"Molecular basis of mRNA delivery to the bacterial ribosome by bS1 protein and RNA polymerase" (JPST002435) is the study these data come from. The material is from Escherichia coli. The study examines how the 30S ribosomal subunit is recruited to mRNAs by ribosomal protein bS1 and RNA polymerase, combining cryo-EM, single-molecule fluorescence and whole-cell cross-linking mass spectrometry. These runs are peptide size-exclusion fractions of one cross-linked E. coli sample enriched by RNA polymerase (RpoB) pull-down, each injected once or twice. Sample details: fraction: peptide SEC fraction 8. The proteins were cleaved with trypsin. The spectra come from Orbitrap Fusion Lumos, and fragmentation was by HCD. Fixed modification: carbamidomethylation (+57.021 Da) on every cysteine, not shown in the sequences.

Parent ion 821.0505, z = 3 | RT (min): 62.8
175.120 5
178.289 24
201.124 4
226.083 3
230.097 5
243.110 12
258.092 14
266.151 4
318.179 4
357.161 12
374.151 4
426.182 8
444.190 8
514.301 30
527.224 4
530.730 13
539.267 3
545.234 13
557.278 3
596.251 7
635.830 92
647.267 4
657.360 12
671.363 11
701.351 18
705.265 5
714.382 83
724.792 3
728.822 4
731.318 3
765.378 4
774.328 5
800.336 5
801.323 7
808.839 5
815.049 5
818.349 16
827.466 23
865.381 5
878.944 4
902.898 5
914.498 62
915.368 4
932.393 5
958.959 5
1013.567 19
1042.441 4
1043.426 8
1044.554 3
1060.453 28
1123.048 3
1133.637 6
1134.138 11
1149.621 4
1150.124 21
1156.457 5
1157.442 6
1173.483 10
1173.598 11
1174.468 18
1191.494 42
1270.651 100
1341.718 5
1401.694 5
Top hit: SNQNTCINQMPCVSLGE[+14.0157]PVE[+14.0157]R - probable
Calculated mass: 2460.1196 Da
Error: +4.1 ppm
Matched intensity: 81%
Cleavages seen: 16 of 20
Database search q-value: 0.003
Organism: Escherichia coli
Measured neutral mass: 2460.130 Da
Fragment assignments:
ion	m/z
y1	175.120
int SL	201.124
int PC-CO	230.097
int NQ	243.110
int PC	258.092
y2	318.179
int QMP	357.161
int NQM	374.151
b4	444.190
y4	514.301
b5-H2O	527.224
b5	545.234
int PCVSL	557.278
y11++	635.830
y5	657.360
y12++	701.351
b6	705.265
y6	714.382
y13++	765.378
b7-H2O	800.336
b7-NH3	801.323
precursor-H2O+++	815.049
b7	818.349
y7	827.466
y15++	878.944
y8	914.498
b8-NH3	915.368
b8	932.393
y16++	958.959
y9	1013.567
b9-H2O	1042.441
b9-NH3	1043.426
b9	1060.453
b10-H2O	1173.483
y10	1173.598
b10-NH3	1174.468
b10	1191.494
y11	1270.651
y12	1401.694